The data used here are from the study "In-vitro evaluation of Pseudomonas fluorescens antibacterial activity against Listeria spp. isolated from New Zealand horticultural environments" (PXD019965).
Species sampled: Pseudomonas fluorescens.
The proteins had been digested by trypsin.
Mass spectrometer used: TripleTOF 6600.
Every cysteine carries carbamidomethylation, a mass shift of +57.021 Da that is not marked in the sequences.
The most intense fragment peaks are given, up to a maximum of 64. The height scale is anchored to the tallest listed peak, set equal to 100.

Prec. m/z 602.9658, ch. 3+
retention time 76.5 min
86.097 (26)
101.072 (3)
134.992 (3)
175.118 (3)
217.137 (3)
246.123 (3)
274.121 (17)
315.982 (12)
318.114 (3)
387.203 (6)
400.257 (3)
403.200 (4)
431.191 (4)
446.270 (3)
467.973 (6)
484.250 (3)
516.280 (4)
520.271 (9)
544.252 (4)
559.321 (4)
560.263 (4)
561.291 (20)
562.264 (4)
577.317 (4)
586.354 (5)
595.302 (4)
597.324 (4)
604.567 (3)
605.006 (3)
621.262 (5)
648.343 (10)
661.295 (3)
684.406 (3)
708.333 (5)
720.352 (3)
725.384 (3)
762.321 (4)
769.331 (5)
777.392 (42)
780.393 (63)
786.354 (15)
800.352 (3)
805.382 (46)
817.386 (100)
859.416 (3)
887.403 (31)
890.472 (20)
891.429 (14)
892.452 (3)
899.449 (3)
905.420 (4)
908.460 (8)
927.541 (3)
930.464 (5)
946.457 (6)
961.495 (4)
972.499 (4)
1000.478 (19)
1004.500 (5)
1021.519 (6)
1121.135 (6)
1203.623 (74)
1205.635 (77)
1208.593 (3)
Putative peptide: MNNALNQLQPYPFEK
Match confidence: 0.90
Calculated mass: 1805.8771 Da | Error: -0.8 ppm | Bond coverage: 5 of 14 | Neutral mass: 1805.876 Da | Order not fixed by the main ion series: M1-L5, N6-Q7, P10-Y11, P12-K15
Peaks accounted for: 520.271 (y4), 780.393 (y6), 908.460 (y7), 1021.519 (y8), 544.252 (b5), 786.354 (b7), 899.449 (b8), 891.429 (y7-NH3), 1004.500 (y8-NH3), 769.331 (b7-NH3), 484.250 (internal NQLQ), 86.097 (Imm-L/I), 101.072 (Imm-Q)